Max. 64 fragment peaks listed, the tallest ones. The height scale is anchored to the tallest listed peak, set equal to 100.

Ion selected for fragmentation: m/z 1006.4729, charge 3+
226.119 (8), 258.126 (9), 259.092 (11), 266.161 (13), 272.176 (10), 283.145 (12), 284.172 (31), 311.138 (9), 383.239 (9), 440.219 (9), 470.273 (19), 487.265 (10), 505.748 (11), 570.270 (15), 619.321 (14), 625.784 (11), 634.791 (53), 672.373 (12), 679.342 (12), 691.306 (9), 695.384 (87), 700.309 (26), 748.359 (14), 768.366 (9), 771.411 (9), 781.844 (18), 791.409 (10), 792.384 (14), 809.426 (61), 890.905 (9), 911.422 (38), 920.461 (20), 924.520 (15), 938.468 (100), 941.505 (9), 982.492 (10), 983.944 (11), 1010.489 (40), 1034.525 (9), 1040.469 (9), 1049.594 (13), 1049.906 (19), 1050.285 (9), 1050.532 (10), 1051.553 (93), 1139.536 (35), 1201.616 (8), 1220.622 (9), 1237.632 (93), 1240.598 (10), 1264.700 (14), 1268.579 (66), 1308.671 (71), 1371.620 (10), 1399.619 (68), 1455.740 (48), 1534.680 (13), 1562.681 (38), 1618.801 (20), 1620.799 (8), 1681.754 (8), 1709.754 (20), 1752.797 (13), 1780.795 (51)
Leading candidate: SRSGVSSSYVEEMYFAWLENPQSVHK
ID confidence: confident, 99%
Elemental formula: C134H197N35O43S | Calculated monoisotopic mass: 3016.4025 Da | Precursor error: -1.9 ppm | Explained intensity: 87% | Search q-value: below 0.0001 | Protein match: 2-oxoglutarate dehydrogenase-like, mitochondrial (Ogdhl, E9Q7L0) | Location: 43-68 | Residues whose order the peaks leave open: S1-V5, P21-Q22, H25-K26
Assigned peaks: y8 = 938.468, y9 = 1051.553, y10 = 1237.632, y6 = 695.384, y11 = 1308.671, b13 = 1399.619, b12 = 1268.579, y7 = 809.426, b12^2 = 634.791, b16 = 1780.795, y12 = 1455.740, b10 = 1010.489, b9 = 911.422, b14 = 1562.681, b11 = 1139.536, y2 = 284.172, b13^2 = 700.309, y8-18 = 920.461, y13 = 1618.801, b15 = 1709.754, y4 = 470.273, b14^2 = 781.844, b11^2 = 570.270, y10^2 = 619.321, b8 = 748.359, a14 = 1534.680, y2-18 = 266.161, a16 = 1752.797, int YF-28 = 283.145, int EE = 259.092, b12-18^2 = 625.784, b17^2 = 983.944, b10^2 = 505.748, y7-18 = 791.409, b5 = 487.265, a10 = 982.492, a13 = 1371.620, b18^2 = 1040.469, int YF = 311.138, y9-17 = 1034.525, y3 = 383.239, b16^2 = 890.905, int AW = 258.126, b13-18^2 = 691.306, a15 = 1681.754, int PQ = 226.119

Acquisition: The biological source of the sample is Mus musculus. Sample conditions: strain: NRAS-mutated mouse melanoma cells; material: cultured melanoma cells; medium: HAM F-12 with 10% fetal bovine serum; extract: anti-ARAF immunoprecipitation, on-bead tryptic digest. Digestion of the proteins employed trypsin. Instrument: Q Exactive HF-X; fragmentation: HCD.